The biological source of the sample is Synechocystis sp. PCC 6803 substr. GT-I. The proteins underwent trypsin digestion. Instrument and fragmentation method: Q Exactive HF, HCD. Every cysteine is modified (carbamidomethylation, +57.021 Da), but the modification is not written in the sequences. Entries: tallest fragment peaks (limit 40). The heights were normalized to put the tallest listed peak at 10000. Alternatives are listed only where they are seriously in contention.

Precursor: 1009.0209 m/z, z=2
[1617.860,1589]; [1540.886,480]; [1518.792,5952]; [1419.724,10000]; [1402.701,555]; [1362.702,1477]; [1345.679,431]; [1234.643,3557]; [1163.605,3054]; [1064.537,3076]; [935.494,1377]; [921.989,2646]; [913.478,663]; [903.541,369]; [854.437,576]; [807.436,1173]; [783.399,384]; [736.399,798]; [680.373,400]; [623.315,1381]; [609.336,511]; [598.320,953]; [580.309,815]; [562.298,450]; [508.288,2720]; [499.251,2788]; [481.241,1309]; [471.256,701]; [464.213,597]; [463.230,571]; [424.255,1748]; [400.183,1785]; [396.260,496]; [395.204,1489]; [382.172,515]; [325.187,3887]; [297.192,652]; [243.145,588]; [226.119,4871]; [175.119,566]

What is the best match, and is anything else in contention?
{"SSPQVVGQAVEQALDLGYR": 0.99}

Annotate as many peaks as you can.
y13 (1419.724), y14 (1518.792), int(PQ) (226.119), int(PQV) (325.187), y11 (1234.643), y9 (1064.537), y10 (1163.605), b5 (499.251), y4 (508.288), y17++ (921.989), b4 (400.183), int(PQVV) (424.255), y15 (1617.860), y3 (395.204), y12 (1362.702), y5 (623.315), y8 (935.494), b5-H2O (481.241), y7 (807.436), b6 (598.320), b6-H2O (580.309), y6 (736.399), a5 (471.256), y17-NH3++ (913.478), b9 (854.437), y1 (175.119), y13-NH3 (1402.701), b4-H2O (382.172), int(PQVVGQ) (609.336), y12-NH3 (1345.679), b8 (783.399)

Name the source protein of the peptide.
Aldo/keto reductase slr0942 (slr0942, P74308), residues 31 to 49.

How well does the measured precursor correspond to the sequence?
The m/z calculates to 1009.0211, so the error is -0.2 ppm.